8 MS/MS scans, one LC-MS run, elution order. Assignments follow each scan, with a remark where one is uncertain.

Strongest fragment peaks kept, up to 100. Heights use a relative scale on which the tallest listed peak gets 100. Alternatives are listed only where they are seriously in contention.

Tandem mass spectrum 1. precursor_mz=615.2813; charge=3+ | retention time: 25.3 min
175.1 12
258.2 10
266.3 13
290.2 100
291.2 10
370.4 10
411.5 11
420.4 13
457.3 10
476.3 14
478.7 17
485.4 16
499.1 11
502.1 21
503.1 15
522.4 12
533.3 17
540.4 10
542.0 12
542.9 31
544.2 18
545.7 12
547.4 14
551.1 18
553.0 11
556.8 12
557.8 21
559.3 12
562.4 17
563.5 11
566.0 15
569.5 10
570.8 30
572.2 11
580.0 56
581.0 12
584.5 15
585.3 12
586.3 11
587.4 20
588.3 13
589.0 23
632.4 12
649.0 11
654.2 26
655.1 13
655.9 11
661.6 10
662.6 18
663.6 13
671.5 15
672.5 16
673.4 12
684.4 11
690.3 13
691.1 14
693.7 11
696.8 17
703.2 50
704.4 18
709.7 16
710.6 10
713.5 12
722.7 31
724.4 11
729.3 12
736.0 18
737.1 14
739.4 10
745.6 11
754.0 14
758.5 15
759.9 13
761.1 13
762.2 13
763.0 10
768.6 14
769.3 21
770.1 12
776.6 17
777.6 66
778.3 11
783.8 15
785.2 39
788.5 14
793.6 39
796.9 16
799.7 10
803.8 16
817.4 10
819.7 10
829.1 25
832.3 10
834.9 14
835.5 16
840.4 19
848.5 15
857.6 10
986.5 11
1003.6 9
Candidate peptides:
#1 WANKC(cam)TLEHSNPDDR picked at isotope +1: 0.99
Calculated monoisotopic mass: 1841.8115 Da
Explained intensity: 27%
Peak identities: 175.1 [y1]; 290.2 [y2]; 703.2 [y6]; 840.4 [y7]; 542.0 [y9++]; 672.5 [y11++]; 793.6 [y13++]; 829.1 [y14++]; 258.2 [b2]; 1003.6 [b8]; 570.8 [b9++]; 671.5 [b11++]; 777.6 [b13++]; 834.9 [b14++]; 502.1 [y4 or b8++]; 704.4 [y6 isotope]

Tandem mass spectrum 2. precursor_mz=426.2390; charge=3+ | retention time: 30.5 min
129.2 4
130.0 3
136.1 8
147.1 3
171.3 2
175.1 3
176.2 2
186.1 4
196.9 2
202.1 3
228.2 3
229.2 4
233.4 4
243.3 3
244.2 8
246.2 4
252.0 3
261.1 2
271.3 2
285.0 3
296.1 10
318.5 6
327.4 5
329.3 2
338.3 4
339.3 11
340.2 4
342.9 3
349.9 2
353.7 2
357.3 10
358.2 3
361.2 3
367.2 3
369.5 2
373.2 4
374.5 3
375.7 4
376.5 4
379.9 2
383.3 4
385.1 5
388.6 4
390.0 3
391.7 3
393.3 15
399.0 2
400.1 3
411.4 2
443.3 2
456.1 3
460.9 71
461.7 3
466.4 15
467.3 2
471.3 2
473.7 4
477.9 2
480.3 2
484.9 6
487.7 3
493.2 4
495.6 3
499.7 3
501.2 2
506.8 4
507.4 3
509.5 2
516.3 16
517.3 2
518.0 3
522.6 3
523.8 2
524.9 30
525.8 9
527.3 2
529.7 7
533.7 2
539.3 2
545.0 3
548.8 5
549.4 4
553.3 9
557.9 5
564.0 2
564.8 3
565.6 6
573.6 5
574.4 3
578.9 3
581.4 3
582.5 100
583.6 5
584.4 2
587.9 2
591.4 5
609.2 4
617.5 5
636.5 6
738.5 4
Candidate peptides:
#1 LN(deam)QVANAVYKR: 0.90
#2 LNQ(deam)VANAVYKR: 0.10
Localization is not certain.
Calculated monoisotopic mass: 1275.6935 Da
Explained intensity: 43%
Peak identities (first sequence): 175.1 [y1]; 466.4 [y3]; 636.5 [y5]; 460.9 [y8++]; 524.9 [y9++]; 582.5 [y10++]; 229.2 [b2]; 357.3 [b3]; 527.3 [b5]; 339.3 [b3-H2O]; 358.2 [b3 isotope]; 467.3 [y3 isotope]

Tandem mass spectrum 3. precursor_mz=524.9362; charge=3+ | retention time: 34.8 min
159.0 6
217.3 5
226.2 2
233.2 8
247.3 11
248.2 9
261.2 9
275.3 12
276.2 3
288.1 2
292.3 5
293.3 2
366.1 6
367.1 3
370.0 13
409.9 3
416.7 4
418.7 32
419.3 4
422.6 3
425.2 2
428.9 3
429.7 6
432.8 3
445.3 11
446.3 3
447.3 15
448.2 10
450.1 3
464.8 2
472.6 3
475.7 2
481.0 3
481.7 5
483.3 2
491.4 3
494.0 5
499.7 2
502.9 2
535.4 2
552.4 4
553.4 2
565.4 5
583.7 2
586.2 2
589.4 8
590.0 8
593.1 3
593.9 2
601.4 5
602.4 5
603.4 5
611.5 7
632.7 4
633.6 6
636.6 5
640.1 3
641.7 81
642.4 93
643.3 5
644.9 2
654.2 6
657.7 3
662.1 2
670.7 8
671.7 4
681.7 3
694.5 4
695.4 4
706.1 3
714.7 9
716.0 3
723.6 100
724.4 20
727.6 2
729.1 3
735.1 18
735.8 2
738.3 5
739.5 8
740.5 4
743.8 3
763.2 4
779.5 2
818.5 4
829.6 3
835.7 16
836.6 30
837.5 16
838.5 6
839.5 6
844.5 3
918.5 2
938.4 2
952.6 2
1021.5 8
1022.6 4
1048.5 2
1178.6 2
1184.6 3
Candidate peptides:
#1 KYPYWPHRPIES: 0.98
Calculated monoisotopic mass: 1571.7885 Da
Explained intensity: 26%
Peak identities: 445.3 [y4]; 601.4 [y5]; 247.3 [y6+++]; 641.7 [y10++]; 292.3 [b2]; 552.4 [b4]; 447.3 [b10+++]; 275.3 [b2-NH3]; 370.0 [y6++ or b5++]; 418.7 [y7++ or b6++]; 835.7 [y7 or b6]; 446.3 [y4 isotope]; 553.4 [b4 isotope]

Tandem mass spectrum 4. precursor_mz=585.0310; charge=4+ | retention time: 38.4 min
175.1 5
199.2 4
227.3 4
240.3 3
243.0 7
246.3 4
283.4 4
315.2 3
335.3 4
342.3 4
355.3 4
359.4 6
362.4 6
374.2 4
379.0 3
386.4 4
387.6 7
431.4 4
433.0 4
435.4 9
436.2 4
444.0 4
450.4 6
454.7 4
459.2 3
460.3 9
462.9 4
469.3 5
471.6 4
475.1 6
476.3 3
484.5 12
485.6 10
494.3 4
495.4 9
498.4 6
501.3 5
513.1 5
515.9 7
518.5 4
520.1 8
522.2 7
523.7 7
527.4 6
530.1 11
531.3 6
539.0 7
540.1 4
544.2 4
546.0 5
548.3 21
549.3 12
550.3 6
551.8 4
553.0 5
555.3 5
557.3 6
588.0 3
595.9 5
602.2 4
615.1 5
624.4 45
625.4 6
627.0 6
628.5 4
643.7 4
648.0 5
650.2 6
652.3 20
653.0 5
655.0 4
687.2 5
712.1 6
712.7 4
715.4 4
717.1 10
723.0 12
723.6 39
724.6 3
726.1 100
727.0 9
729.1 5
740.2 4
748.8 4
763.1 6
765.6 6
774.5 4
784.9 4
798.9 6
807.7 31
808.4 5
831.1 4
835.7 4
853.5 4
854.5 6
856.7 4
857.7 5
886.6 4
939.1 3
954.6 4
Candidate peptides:
#1 KLHLSPEHC(cam)SN(deam)FYVEQYGK: 0.45
#2 KLHLSPEHC(cam)SNFYVEQYGK picked at isotope +1: 0.35
#3 another sequence or form: 0.20
The extra dalton could be deamidation or an isotope peak.
Peak identities (first sequence): 495.4 [y4]; 624.4 [y5]; 723.6 [y6]; 726.1 [b12++]; 807.7 [b13++]; 625.4 [y5 isotope]; 724.6 [y6 isotope]

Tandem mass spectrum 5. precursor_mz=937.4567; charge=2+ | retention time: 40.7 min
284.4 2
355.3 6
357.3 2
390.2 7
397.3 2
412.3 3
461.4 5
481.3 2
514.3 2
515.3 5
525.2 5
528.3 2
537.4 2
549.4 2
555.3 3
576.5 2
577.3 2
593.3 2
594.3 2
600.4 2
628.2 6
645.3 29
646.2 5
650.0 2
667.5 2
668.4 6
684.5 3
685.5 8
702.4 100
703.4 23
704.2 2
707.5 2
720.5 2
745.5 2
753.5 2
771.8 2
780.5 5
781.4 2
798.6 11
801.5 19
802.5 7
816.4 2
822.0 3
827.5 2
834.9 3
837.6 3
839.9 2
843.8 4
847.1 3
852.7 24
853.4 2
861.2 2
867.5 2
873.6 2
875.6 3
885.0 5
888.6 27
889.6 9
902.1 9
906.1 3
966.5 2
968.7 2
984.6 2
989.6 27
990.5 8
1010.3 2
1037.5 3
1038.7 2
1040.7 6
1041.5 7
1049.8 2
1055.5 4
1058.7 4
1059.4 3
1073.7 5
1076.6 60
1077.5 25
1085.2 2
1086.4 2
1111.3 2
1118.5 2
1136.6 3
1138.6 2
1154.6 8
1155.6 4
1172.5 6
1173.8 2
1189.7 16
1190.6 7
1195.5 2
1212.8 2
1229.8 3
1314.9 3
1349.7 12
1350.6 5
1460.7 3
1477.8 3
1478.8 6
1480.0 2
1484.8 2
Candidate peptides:
#1 IGPQ(deam)QC(cam)ISTSVGPSASQR: 0.75
#2 IGPQQ(deam)C(cam)ISTSVGPSASQR: 0.20
Localization is not certain.
Species: Sus scrofa
Peak identities (first sequence): 390.2 [y3]; 461.4 [y4]; 645.3 [y6]; 702.4 [y7]; 801.5 [y8]; 888.6 [y9]; 989.6 [y10]; 1076.6 [y11]; 1189.7 [y12]; 1349.7 [y13]; 1477.8 [y14]; 852.7 [y16++]; 397.3 [b4]; 798.6 [b7]; 1073.7 [b10]; 1484.8 [b15]; 684.5 [y7-H2O]; 1058.7 [y11-H2O]; 1460.7 [y14-NH3]; 668.4 [b6-NH3]; 780.5 [b7-H2O]; 867.5 [b8-H2O]; 1055.5 [b10-H2O]; 1154.6 [b11-H2O]; 685.5 [b6 or y7-NH3]; 646.2 [y6 isotope]; 703.4 [y7 isotope]; 802.5 [y8 isotope]; 889.6 [y9 isotope]; 990.5 [y10 isotope]; 1077.5 [y11 isotope]; 1190.6 [y12 isotope]; 1350.6 [y13 isotope]

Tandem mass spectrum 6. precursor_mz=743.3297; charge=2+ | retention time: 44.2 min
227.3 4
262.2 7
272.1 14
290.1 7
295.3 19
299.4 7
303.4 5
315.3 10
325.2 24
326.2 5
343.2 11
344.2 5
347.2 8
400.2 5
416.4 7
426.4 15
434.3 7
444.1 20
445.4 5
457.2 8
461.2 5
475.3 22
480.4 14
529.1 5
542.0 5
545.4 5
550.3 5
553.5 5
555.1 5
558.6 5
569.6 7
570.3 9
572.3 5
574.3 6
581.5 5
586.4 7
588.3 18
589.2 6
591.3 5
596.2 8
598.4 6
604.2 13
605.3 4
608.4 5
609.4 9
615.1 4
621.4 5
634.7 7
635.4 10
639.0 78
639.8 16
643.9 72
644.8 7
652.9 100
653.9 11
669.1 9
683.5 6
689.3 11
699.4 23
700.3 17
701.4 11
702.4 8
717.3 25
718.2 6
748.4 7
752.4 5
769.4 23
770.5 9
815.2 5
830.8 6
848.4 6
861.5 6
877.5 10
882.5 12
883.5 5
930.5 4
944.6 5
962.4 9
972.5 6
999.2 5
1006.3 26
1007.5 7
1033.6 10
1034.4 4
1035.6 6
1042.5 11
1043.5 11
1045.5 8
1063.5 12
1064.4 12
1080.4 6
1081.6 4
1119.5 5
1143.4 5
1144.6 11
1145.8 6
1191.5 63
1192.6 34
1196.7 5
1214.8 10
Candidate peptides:
#1 C(pyrocam)KATC(cam)LC(cam)EGKIY: 0.75
#2 another sequence or form: 0.25
Peak identities: 295.3 [y2]; 480.4 [y4]; 609.4 [y5]; 769.4 [y6]; 882.5 [y7]; 1042.5 [y8]; 572.3 [y9++]; 272.1 [b2]; 343.2 [b3]; 444.1 [b4]; 604.2 [b5]; 717.3 [b6]; 1006.3 [b8]; 1063.5 [b9]; 1191.5 [b10]; 652.9 [b11++]; 591.3 [y5-H2O]; 752.4 [y6-NH3]; 325.2 [b3-H2O]; 699.4 [b6-H2O]; 1045.5 [b9-H2O]; 643.9 [b11-H2O++]; 315.3 [a3]; 605.3 [b5 isotope]; 718.2 [b6 isotope]; 770.5 [y6 isotope]; 883.5 [y7 isotope]; 1007.5 [b8 isotope]; 1192.6 [b10 isotope]

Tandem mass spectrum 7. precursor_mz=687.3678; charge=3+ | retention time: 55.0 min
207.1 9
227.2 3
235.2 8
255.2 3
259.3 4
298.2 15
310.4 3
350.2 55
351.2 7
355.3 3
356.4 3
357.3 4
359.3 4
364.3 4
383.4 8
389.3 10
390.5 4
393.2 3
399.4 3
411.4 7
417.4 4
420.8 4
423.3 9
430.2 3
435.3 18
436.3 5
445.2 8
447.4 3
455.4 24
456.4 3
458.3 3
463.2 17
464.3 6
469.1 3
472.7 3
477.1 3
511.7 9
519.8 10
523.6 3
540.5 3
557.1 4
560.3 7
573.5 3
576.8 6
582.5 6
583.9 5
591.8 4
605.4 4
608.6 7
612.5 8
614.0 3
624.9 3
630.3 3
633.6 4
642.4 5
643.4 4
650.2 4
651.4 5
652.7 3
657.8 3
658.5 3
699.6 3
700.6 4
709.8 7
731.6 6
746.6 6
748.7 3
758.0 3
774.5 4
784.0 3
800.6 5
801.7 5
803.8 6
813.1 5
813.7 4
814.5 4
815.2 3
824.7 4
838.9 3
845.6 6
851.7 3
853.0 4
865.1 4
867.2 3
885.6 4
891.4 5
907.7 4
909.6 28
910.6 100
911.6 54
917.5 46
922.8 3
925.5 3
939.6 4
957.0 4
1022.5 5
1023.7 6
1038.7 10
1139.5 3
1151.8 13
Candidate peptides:
#1 LLEVDNRVVLPM(ox)EM(ox)TIR: 0.70
#2 another sequence or form: 0.30
Peak identities: 389.3 [y3]; 909.6 [y7]; 853.0 [y14++]; 917.5 [y15++]; 356.4 [b3]; 455.4 [b4]; 939.6 [b8]; 1038.7 [b9]; 519.8 [b9++]; 1151.8 [b10]; 511.7 [y8++ or b9-NH3++]; 456.4 [b4 isotope]

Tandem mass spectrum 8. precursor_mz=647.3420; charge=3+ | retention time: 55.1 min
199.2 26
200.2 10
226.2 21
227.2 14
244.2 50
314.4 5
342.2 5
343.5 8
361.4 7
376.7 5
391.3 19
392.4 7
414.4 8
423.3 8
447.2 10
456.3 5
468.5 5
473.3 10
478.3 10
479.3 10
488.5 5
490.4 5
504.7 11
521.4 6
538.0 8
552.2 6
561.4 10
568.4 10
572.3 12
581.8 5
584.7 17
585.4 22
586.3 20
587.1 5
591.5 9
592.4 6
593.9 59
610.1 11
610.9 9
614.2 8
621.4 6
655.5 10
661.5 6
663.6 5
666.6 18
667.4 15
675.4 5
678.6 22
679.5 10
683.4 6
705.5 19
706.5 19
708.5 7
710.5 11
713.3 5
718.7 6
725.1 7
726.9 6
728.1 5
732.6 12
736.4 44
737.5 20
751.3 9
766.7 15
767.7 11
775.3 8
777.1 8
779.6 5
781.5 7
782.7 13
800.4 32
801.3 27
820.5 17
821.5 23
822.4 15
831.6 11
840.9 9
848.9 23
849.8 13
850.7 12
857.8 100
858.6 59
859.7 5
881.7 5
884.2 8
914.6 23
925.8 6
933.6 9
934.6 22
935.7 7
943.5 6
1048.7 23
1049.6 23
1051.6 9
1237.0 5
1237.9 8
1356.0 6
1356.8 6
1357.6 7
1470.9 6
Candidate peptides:
#1 IIDKN(deam)GIHDLDNISFPK: 0.60
#2 IIDKNGIHDLDN(deam)ISFPK: 0.35
Localization is not certain.
Species: Sus scrofa
Peak identities (first sequence): 244.2 [y2]; 391.3 [y3]; 478.3 [y4]; 591.5 [y5]; 705.5 [y6]; 820.5 [y7]; 933.6 [y8]; 1048.7 [y9]; 678.6 [y12++]; 1470.9 [y13]; 857.8 [y15++]; 572.3 [y15+++]; 342.2 [b3]; 585.4 [b5]; 504.7 [b9++]; 675.4 [b12++]; 226.2 [y2-H2O]; 726.9 [y13-H2O++]; 568.4 [b5-NH3]; 666.6 [b12-H2O++]; 766.7 [b14-H2O++]; 199.2 [a2]; 392.4 [y3 isotope]

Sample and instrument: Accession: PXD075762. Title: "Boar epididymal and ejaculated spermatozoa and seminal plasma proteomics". Species sampled: Sus scrofa domesticus. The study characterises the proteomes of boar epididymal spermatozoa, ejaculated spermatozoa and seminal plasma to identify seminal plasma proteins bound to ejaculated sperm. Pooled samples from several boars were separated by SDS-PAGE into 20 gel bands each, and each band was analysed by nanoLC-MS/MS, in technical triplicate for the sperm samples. Sample details: strain: Pietrain; material: epididymal spermatozoa; health: mature fertile; fraction: gel band 14; extract: SDS extraction, SDS-PAGE in-gel tryptic digest. Protease used: trypsin. Run on LTQ Orbitrap Velos, fragmented with CID. Fragments were measured at unit resolution, so match them within 0.5 m/z.